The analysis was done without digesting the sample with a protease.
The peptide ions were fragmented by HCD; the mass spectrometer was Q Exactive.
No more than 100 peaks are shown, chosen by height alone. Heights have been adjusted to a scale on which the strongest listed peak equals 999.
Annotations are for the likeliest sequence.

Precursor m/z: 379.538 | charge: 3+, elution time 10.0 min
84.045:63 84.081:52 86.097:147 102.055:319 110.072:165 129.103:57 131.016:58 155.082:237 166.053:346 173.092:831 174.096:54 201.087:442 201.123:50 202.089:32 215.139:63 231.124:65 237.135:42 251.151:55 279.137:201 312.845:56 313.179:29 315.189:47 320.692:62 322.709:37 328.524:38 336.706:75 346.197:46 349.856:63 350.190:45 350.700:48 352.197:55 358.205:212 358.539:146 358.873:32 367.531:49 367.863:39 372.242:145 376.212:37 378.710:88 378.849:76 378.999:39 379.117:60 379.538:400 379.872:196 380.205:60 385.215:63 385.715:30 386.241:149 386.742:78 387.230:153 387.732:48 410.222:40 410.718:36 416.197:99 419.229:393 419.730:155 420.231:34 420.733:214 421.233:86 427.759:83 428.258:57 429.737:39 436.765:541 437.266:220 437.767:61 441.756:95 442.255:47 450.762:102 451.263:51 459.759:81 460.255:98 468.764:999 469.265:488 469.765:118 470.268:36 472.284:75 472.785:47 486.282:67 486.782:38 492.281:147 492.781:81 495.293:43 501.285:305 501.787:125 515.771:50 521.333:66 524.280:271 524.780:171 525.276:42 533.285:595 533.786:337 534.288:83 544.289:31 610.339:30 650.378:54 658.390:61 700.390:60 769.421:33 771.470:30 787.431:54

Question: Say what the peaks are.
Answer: [(166.05, "y(1)"), (279.14, "y(2)"), (416.20, "y(3)"), (544.29, "y(4)"), (700.39, "y(5)"), (350.70, "y(5)++"), (419.23, "y(6)++"), (468.76, "y(7)++"), (312.85, "y(7)+++"), (533.29, "y(8)++"), (201.09, "b(2)"), (429.74, "b(7)++"), (486.28, "b(8)++"), (215.14, "y(2)-CH4SO"), (352.20, "y(3)-CH4SO"), (387.23, "y(6)-CH4SO++"), (410.72, "y(6)-NH3++"), (436.77, "y(7)-CH4SO++"), (460.26, "y(7)-NH3++"), (501.29, "y(8)-CH4SO++"), (524.28, "y(8)-H2O++"), (420.73, "b(7)-H2O++"), (173.09, "a(2)"), (358.21, "precursor-CH4SO+++"), (379.54, "precursor+++"), (237.14, "internal VH"), (251.15, "internal HI"), (521.33, "internal VHRK"), (84.05, "imm. E-H2O"), (84.08, "imm. K-NH3"), (86.10, "imm. L/I"), (102.06, "imm. E"), (110.07, "imm. H"), (174.10, "a(2) 13C"), (202.09, "b(2) 13C"), (313.18, "y(7)+++ 13C"), (358.54, "precursor-CH4SO+++ 13C"), (358.87, "precursor-CH4SO+++ 13C2"), (379.87, "precursor+++ 13C"), (380.21, "precursor+++ 13C2"), (387.73, "y(6)-CH4SO++ 13C"), (419.73, "y(6)++ 13C"), (420.23, "y(6)++ 13C2"), (421.23, "b(7)-H2O++ 13C"), (437.27, "y(7)-CH4SO++ 13C"), (437.77, "y(7)-CH4SO++ 13C2"), (469.27, "y(7)++ 13C"), (469.77, "y(7)++ 13C2"), (470.27, "y(7)++ 13C3"), (486.78, "b(8)++ 13C"), (501.79, "y(8)-CH4SO++ 13C"), (524.78, "y(8)-H2O++ 13C"), (533.79, "y(8)++ 13C"), (534.29, "y(8)++ 13C2")]

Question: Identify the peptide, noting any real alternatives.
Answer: AEVHRKHIM(ox) 0.99